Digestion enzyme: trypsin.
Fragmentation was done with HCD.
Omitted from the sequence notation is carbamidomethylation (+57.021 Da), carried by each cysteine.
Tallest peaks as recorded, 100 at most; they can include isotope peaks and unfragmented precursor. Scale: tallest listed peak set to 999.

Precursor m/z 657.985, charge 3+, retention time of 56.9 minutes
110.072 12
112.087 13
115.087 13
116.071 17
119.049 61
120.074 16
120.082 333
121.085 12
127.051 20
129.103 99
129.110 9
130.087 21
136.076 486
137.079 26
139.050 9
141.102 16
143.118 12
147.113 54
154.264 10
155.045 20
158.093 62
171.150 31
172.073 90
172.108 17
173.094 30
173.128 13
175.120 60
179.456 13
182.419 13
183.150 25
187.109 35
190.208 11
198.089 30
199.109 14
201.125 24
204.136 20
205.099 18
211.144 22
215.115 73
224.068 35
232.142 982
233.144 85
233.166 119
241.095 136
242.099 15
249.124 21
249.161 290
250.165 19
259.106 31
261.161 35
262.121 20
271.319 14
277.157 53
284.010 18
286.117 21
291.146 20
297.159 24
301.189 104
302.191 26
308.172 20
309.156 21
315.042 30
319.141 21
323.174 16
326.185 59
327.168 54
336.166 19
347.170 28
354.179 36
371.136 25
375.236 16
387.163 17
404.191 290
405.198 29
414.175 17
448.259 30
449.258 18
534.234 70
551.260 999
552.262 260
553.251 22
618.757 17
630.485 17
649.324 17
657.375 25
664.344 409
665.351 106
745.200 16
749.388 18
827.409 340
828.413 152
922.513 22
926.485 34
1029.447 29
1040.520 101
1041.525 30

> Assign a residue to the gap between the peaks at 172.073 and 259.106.
Observed 87.033, residue mass 87.032, matched to serine (S).

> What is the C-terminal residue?
R (arginine).

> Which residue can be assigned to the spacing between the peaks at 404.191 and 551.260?
The residue matching the gap of 147.069 is phenylalanine (F), residue mass 147.068.

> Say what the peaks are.
175.120  y1 +R
232.142  y2 +G
347.170  y3 +D
404.191  y4 +G
551.260  y5 +F
664.344  y6 +I
827.409  y7 +Y
926.485  y8 +V
1040.520  y10 +GG
172.073  b2 +GN
259.106  b3 +S
158.093  y1-NH3
215.115  y2-NH3
387.163  y4-NH3
534.234  y5-NH3
155.045  b2-NH3
241.095  b3-H2O
354.179  b4-H2O
1029.447  b11-NH3
173.128  internal SI-CO
201.125  internal SI
205.099  internal FG
233.166  internal IF-CO
249.161  internal YI-CO
261.161  internal IF
262.121  internal FN
277.157  internal YI
286.117  internal NGN
319.141  internal FNG
414.175  internal NGNQ
112.087  imm. R-NH3
120.082  imm. F
136.076  imm. Y
121.085  imm. F+i
137.079  imm. Y+i
233.144  y2+i
242.099  b3-H2O+i
250.165  internal YI-CO+i
405.198  y4+i
552.262  y5+i
665.351  y6+i
828.413  y7+i
1041.525  y10+i

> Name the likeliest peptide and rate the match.
GNSIFNGNQGGVYIFGDGR
Match probability: 0.99
Competing matches: none found